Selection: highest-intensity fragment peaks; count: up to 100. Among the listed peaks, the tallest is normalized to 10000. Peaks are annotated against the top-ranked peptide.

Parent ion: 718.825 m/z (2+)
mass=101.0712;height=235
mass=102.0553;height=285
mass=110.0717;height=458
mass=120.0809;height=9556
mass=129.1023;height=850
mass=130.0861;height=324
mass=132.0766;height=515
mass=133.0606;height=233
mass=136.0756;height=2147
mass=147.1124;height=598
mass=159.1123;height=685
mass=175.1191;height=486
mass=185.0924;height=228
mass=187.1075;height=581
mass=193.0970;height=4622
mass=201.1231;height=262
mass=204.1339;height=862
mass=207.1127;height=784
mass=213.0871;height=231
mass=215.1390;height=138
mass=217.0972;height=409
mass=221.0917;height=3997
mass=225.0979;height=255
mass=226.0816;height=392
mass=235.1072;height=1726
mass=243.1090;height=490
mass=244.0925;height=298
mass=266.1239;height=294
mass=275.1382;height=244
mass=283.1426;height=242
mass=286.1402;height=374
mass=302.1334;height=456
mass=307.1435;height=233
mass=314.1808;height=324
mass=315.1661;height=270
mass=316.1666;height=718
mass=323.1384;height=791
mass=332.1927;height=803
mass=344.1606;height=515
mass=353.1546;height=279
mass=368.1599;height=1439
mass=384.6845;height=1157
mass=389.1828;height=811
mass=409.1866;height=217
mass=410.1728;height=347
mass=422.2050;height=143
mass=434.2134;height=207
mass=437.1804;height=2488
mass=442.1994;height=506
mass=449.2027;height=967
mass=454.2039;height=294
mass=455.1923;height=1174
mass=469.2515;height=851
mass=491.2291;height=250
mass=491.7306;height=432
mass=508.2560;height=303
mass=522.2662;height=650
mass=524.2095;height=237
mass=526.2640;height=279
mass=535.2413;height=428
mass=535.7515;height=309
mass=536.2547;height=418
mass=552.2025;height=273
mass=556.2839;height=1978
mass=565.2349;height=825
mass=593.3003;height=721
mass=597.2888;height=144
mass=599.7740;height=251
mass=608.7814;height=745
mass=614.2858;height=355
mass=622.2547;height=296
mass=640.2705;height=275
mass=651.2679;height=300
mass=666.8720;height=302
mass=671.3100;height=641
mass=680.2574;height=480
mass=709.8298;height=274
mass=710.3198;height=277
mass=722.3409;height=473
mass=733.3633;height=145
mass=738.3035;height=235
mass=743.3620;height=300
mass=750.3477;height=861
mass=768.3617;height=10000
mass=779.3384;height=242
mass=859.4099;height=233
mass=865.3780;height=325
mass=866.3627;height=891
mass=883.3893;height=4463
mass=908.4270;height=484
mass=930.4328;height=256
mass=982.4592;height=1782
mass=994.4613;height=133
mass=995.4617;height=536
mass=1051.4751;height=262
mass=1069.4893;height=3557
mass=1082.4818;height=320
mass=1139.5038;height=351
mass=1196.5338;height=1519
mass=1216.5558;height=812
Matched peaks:
147.1124	y1
204.1339	y2
332.1927	y3
469.2515	y4
556.2839	y5
671.3100	y6
768.3617	y7
384.6845	y7++
883.3893	y8
442.1994	y8++
982.4592	y9
491.7306	y9++
1069.4893	y10
1216.5558	y11
608.7814	y11++
221.0917	b2
368.1599	b3
455.1923	b4
129.1023	y1-H2O
130.0861	y1-NH3
187.1075	y2-NH3
314.1808	y3-H2O
315.1661	y3-NH3
750.3477	y7-H2O
865.3780	y8-H2O
866.3627	y8-NH3
1051.4751	y10-H2O
599.7740	y11-H2O++
437.1804	b4-H2O
536.2547	b5-H2O
193.0970	a2
185.0924	internal DP-CO
207.1127	internal FS-CO
213.0871	internal DP
217.0972	internal FS-H2O
225.0979	internal SH
235.1072	internal FS
266.1239	internal HQ
302.1334	internal SVD
353.1546	internal SHQ
449.2027	internal FSVD
565.2349	internal PDSHQ
622.2547	internal PDSHQG
101.0712	Q immonium
110.0717	H immonium
120.0809	F immonium
136.0756	Y immonium
Putative peptide: GYFSVDPDSHQGK
Probability: 99%
Mods: none; Theoretical neutral mass: 1435.6368 Da; Matched intensity: 77%; Observed mass: 1435.635 Da; Residues whose order the peaks leave open: G1-Y2

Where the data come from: The sample under study is from Homo sapiens. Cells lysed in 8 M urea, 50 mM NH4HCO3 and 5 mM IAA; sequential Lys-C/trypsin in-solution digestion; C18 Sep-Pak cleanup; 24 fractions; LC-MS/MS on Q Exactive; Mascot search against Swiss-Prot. Sample conditions: run type: fraction series; strain: Hep3B; material: cells; health: hepatocellular carcinoma; method: Q Exactive, data-dependent LC-MS/MS; fraction: fraction 22. Precursor fragmentation: HCD.